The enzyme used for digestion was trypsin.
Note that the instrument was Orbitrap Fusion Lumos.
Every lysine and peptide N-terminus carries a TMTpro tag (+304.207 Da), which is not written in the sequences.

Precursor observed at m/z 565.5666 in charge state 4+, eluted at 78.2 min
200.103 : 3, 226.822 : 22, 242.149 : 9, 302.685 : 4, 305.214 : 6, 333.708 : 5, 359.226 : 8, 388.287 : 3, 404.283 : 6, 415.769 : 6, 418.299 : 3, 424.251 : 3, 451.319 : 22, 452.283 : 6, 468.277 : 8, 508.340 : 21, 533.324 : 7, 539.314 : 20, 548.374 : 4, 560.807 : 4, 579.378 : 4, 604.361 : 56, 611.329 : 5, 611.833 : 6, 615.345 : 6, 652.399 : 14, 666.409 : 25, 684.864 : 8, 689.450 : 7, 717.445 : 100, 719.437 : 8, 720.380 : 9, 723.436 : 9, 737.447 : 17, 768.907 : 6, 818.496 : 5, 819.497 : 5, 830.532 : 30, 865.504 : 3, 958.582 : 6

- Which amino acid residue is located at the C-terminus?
  Lysine, i.e. K.

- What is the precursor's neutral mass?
  2258.237 Da = 4 × (m/z − 1.00728).

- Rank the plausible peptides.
  YAIAPAFTWRPDDK
P(correct): 0.99
Alternative assignments: none close

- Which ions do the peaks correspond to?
  451.32 y(1); 560.81 y(6)++; 611.33 y(7)++; 684.86 y(8)++; 720.38 y(9)++; 768.91 y(10)++; 468.28 b(1); 539.31 b(2); 652.40 b(3); 723.44 b(4); 305.21 whole tag; 611.83 y(7)++ M+1

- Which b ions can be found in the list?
  b1, b2, b3 and b4.